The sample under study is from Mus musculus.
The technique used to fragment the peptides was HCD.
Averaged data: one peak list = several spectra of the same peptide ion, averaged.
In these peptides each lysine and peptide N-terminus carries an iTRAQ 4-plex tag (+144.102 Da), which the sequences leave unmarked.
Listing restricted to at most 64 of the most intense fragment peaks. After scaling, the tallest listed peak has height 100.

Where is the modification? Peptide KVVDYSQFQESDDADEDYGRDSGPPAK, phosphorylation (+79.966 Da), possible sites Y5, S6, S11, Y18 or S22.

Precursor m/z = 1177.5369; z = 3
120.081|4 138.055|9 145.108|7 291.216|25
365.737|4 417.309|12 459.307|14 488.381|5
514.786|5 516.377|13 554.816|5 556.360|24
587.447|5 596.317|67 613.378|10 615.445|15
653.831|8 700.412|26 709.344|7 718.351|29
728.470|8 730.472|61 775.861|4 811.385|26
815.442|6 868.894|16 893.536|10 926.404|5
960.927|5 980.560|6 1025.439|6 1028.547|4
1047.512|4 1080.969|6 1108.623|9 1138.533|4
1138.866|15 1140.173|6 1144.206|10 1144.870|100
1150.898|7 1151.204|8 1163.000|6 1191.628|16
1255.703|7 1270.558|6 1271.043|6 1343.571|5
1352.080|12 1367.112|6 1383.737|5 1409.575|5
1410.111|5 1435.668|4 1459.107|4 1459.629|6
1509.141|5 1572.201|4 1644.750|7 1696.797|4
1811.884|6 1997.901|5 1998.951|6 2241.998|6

Modified at S11: KVVDYSQFQES(ph)DDADEDYGRDSGPPAK. Judged by b6 at 980.560, b7 at 1108.623 and b8 at 1255.703, the fit is to S11 and not to S6. Fits S11, not Y5: b5 at 893.536, b7 at 1108.623 and b8 at 1255.703. Placement on S11 fits y10²⁺ at 596.317, y12²⁺ at 718.351 and y14²⁺ at 811.385; placement on Y18 does not.

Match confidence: firm, 99%
Marked peaks: imm. F at 120.08; tag ion at 145.11; y1 at 291.22; b4²⁺ at 365.74; b1 at 417.31; y3 at 459.31; a2 at 488.38; y9²⁺ at 514.79; b2 at 516.38; b7²⁺ at 554.82; y4 at 556.36; a3 at 587.45; y10²⁺ at 596.32; y5 at 613.38; b3 at 615.45; y11²⁺ at 653.83; y6 at 700.41; y12-H2O²⁺ at 709.34; y12²⁺ at 718.35; b4 at 730.47; y13²⁺ at 775.86; y14²⁺ at 811.39; y7 at 815.44; y15²⁺ at 868.89; b5 at 893.54; y16²⁺ at 926.40; y17-H3PO4²⁺ at 960.93; b6 at 980.56; y18-H3PO4²⁺ at 1025.44; y9 at 1028.55; b7 at 1108.62; parent-H3PO4³⁺ at 1144.87; y20-H3PO4²⁺ at 1163.00; y10 at 1191.63; b8 at 1255.70; y22-H3PO4²⁺ at 1270.56; y22-H3PO4²⁺ isotope at 1271.04; y23-H3PO4²⁺ at 1352.08; b21-H3PO4²⁺ at 1367.11; b9 at 1383.74; b22²⁺ at 1459.63; b13-H3PO4 at 1811.88; b17-H3PO4 at 2242.00